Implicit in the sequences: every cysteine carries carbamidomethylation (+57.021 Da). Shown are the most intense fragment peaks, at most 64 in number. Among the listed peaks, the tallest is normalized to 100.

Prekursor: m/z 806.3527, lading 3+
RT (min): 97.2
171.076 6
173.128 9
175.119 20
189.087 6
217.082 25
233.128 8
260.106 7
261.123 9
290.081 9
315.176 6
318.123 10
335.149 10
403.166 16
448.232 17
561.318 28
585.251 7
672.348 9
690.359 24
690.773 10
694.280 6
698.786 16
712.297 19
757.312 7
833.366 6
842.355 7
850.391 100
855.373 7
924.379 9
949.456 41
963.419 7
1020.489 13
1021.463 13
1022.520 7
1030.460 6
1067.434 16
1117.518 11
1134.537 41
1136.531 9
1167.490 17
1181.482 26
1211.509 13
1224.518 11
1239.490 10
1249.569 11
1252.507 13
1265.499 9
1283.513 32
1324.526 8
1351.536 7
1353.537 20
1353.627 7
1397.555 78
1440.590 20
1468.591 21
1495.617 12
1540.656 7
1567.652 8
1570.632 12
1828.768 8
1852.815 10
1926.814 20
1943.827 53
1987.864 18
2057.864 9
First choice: TDVNPYITPEDNAVCELICR with a calcium ion in place of two protons (+37.947 Da) (unlocalised) (90%)
Protein: Outer dense fiber protein 3 (g.15499, A0A1B6GHM7) | Location: 110-129
Labelled peaks:
| m/z | ion |
|---|---|
| 850.39 | y6+ |
| 1397.56 | b12+ |
| 949.46 | y7+ |
| 1134.54 | y9+ |
| 1283.51 | b11+ |
| 561.32 | y4+ |
| 217.08 | b2+ |
| 690.36 | y5+ |
| 1468.59 | b13+ |
| 1440.59 | a13+ |
| 175.12 | y1+ |
| 1987.86 | y16+ |
| 448.23 | y3+ |
| 403.17 | int. CEL |
| 1020.49 | y8+ |
| 1249.57 | y10+ |
| 1117.52 | y9-NH3+ |
| 318.12 | y2-NH3+ |
| 335.15 | y2+ |
| 261.12 | int. PY |
| 290.08 | int. CE |
| 672.35 | y5-H2O+ |
| 1265.50 | b11-H2O+ |
| 233.13 | int. PY-CO |
| 1567.65 | b14+ |
| 757.31 | y12++ |
| 260.11 | int. VC |
| 855.37 | y14-H2O++ |
| 833.37 | y6-NH3+ |
| 189.09 | a2+ |

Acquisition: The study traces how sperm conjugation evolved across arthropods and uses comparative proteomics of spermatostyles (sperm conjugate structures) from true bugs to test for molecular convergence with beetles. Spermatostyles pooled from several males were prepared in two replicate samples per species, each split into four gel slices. The sample: organism: Cuerna striata; material: spermatostyles (pooled from several males); extract: SDS-PAGE gel slice, in-gel tryptic digest; fraction: gel slice 4. Proteolytic enzyme: trypsin. Tandem mass spectra were obtained on Orbitrap Fusion Lumos.